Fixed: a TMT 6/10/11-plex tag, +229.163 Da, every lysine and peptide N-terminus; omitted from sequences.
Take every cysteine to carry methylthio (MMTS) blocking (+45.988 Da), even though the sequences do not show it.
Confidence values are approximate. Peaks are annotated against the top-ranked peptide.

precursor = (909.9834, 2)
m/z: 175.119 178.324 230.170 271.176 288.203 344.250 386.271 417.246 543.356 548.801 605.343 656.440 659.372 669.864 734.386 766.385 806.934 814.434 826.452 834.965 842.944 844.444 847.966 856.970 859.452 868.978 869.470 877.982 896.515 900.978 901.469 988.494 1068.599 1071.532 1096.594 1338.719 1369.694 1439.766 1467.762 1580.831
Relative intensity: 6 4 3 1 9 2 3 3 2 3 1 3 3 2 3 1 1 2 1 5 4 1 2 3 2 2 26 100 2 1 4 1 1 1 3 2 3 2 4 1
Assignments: 175.119 y1; 230.170 tag ion; 271.176 y2-NH3; 288.203 y2; 386.271 b1; 417.246 y3; 543.356 a3; 659.372 y5; 766.385 b11++; 859.452 y7; 877.982 p-CH4SO++; 896.515 b6-CH4SO; 900.978 p-H2O++; 901.469 p-NH3++; 988.494 y8; 1071.532 y9-CH4SO; 1096.594 b8-CH4SO; 1338.719 b10-CH4SO; 1369.694 y12-CH4SO; 1467.762 b11-CH4SO
Peptide candidates:
1. RANLM[Oxidation]Q[Deamidated]AEIEELR (98%)
Elemental formula: C73[13C]4H132N21[15N]O26S
Theoretical neutral mass: 1817.9508 Da
Mass error: +0.8 ppm
Intensity explained: 69%
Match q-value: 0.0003
Organism: Mus musculus

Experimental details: Derived from Mus musculus. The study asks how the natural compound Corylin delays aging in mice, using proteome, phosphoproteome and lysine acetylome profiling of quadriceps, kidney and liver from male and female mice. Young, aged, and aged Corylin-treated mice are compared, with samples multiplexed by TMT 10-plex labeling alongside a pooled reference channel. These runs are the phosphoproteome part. Conditions of this sample: strain: C57BL/6J; material: quadriceps muscle; extract: TiO2 phosphopeptide enrichment (acetyl-lysine flow-through); sex: male; mixed groups: young, aged, aged + Corylin, pooled reference. Digest: trypsin. These spectra were measured on Orbitrap Fusion Lumos.